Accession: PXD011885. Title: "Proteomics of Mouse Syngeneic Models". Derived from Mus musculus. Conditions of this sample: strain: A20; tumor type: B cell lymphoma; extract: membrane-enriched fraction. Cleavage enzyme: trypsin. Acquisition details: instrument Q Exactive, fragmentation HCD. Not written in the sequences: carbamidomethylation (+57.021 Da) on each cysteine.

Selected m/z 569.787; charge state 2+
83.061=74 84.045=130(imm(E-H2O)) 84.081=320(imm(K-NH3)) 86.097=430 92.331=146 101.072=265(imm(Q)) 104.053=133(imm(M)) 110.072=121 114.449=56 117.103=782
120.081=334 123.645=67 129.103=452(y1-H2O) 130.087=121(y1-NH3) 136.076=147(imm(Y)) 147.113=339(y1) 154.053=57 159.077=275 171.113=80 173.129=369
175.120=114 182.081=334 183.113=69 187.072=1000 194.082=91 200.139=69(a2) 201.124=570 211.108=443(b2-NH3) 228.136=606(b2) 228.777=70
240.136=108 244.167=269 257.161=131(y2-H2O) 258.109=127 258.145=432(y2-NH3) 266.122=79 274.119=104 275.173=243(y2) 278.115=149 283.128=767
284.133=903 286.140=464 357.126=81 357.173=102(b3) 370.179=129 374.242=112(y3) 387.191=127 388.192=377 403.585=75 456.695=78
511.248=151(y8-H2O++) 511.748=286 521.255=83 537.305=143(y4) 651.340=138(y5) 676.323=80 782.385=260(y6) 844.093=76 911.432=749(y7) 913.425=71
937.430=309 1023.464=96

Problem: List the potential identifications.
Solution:
* VQEMNYVQK, 99%